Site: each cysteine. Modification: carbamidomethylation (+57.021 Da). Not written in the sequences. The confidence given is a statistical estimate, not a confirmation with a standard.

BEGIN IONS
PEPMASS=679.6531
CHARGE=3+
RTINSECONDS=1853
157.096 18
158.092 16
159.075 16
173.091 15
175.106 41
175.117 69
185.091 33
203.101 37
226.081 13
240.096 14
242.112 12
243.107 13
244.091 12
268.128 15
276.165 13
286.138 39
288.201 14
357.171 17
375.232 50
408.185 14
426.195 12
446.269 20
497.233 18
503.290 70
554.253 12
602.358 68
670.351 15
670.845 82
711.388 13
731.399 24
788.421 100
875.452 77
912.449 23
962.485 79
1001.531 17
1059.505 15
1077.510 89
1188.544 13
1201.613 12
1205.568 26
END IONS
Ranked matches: {"TTTASAGNQQDSSGEVQSLR": 0.99}
Modifications: none | Theoretical neutral mass: 2035.9407 Da | Intensity explained: 74% | Backbone bonds with an ion: 12 of 19 | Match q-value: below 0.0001 | Protein match: Coronin (coro1a, A0A671Y936) | Position in protein: 414-433 | Organism: Sparus aurata | Residues the ladder does not order: T3-Q9
Matched peaks:
158.092: y1-NH3
159.075: int. AS
173.091: int. TA
175.106: a2
175.117: y1
185.091: b2-H2O
203.101: b2
243.107: int. NQ
244.091: int. QD
286.138: b3-H2O
288.201: y2
357.171: b4-H2O
375.232: y3
503.290: y4
602.358: y5
731.399: y6
788.421: y7
875.452: y8
962.485: y9
1059.505: y10-H2O
1077.510: y10
1188.544: y11-NH3
1205.568: y11

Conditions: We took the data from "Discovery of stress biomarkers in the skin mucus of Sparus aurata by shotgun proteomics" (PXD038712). Sample: Sparus aurata. Sample conditions: material: skin mucus; treatment: hypoxia. The digestion used trypsin. The spectra were recorded on Q Exactive.